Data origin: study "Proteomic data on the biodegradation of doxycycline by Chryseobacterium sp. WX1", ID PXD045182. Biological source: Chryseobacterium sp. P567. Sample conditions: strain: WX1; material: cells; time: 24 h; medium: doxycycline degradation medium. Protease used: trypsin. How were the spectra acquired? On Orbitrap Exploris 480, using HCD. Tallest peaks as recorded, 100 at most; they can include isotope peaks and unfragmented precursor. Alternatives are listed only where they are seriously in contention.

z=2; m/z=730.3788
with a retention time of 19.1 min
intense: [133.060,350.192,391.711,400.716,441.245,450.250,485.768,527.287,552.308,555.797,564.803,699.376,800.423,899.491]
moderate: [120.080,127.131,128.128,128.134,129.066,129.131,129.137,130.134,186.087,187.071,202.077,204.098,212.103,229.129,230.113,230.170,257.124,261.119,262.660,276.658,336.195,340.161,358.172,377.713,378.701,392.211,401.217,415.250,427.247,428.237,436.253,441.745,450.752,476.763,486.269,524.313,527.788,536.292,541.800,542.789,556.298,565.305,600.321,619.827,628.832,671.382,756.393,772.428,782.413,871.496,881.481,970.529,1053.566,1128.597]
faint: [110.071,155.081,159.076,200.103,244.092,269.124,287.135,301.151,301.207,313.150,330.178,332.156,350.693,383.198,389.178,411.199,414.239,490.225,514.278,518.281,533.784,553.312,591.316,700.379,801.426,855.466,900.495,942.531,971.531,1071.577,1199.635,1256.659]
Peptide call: [TMT6plex]-ANHFTVATGAGAN
Probability: 99%
Modified residues: a TMT 6/10/11-plex tag on the N-terminus
Elemental formula: C60[13C]4H99N18[15N]O20
Theoretical neutral mass: 1458.7418 Da
Explained intensity: 67%
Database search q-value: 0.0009
Protein match: OmpA family protein (EU348_11990, A0A411DNB2)
Assigned peaks: b6-H2O(2+) 441.245, b7(2+) 485.768, b3 552.308, b6(2+) 450.250, y1 133.060, b9-H2O(2+) 555.797, b8-H2O(2+) 527.287, b5 800.423, b4 699.376, b9(2+) 564.803, b6 899.491, b7 970.529, F immonium 120.080, b2 415.250, reporter ion 128.128, a3 524.313, a6 871.496, b6-H2O 881.481, b5-H2O 782.413, b11(2+) 628.832, a4 671.382, y2 204.098, b10(2+) 600.321, int GAGA 257.124, b8(2+) 536.292, int ATG 230.113, b9-H2O(2+) iso1 556.298, b6-H2O(2+) iso1 441.745, reporter ion 129.137, int ATG-H2O 212.103, y3 261.119, b11-H2O(2+) 619.827, y2-NH3 187.071, b8-H2O 1053.566, y2-H2O 186.087, b7-H2O(2+) 476.763, b8-H2O(2+) iso1 527.788, reporter ion 127.131, b9 1128.597, int GA 129.066, b7(2+) iso1 486.269, reporter ion 128.134, reporter ion 130.134, reporter ion 129.131, whole tag 230.170, a5 772.428, b9(2+) iso1 565.305, b6(2+) iso1 450.752, b5 iso1 801.426, b10-H2O(2+) 591.316, int TG 159.076, b8 1071.577, int TGAG 287.135, y6 490.225, b6 iso1 900.495, y4 332.156, b10 1199.635, y5 389.178, y3-NH3 244.092, int AGA 200.103, b3 iso1 553.312, b1 301.207, int ATGA 301.151, b4 iso1 700.379, b7 iso1 971.531, b11 1256.659, H immonium 110.071, a7 942.531